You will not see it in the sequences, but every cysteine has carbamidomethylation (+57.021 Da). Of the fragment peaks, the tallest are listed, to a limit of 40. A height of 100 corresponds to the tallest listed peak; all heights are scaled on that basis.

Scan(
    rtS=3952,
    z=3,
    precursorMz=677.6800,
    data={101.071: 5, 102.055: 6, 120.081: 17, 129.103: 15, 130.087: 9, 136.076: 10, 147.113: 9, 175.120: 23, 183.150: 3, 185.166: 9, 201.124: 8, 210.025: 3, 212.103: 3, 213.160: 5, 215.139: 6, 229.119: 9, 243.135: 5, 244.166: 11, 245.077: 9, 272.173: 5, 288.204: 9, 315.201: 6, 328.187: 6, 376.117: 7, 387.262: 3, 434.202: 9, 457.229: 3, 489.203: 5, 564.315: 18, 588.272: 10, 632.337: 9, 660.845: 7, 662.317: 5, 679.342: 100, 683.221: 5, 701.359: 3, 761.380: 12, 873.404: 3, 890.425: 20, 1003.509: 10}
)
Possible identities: {"VIDEMLVDIIEENTEIR": "99%"}
Formula: C87H147N21O32S
Calculated monoisotopic mass: 2030.0242 Da
Mass error: -3.0 ppm
Matched intensity: 34%
Taxon: Homo sapiens
Precursor neutral mass: 2030.018 Da
Order taken from the database: V1-I2, V7-I9, N13-E15
Ion assignments: 175.120 y(1), 288.204 y(2), 632.337 y(5), 761.380 y(6), 890.425 y(7), 1003.509 y(8), 213.160 b(2), 328.187 b(3), 457.229 b(4), 588.272 b(5), 701.359 b(6), 873.404 y(7)-17, 185.166 a(2), 376.117 int(DEM), 489.203 int(IDEM), 102.055 Imm-E

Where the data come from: The material is from Homo sapiens. Conditions of this sample: material: ejaculated spermatozoa. Proteins were cut into peptides with trypsin. Fragment ions were generated by HCD.